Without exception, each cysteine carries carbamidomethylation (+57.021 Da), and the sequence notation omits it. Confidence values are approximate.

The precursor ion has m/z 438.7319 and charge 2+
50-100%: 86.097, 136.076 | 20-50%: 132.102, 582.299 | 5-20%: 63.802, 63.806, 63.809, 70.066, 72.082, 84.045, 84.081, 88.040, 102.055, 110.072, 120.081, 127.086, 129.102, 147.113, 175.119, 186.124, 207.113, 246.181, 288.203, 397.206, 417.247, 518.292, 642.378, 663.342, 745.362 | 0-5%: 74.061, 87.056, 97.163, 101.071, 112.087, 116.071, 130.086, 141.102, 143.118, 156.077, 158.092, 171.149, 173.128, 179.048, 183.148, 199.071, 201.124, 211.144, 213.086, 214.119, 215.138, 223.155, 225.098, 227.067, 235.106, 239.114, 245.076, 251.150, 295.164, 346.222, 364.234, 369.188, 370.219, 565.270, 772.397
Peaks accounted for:
70.07  Imm-P
72.08  Imm-V
86.10  Imm-L/I
87.06  a1
88.04  Imm-D
112.09  Imm-R-17
132.10  y1
136.08  Imm-Y
186.12  a2
213.09  internal PD
214.12  b2
295.16  y2
369.19  internal RPD
370.22  b3
565.27  b5-17
582.30  b5
663.34  y5
745.36  b6
Best hit: NVRPDYL
Match probability: 80%

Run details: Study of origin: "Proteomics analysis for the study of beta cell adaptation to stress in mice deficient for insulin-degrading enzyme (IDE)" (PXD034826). Species of origin: Mus musculus. Conditions of this sample: strain: NOD; material: pancreatic islets. The proteins underwent trypsin digestion. The experiment used timsTOF as its mass spectrometer. Fragment m/z values are singly charged equivalents where a charge could be assigned, and as recorded otherwise.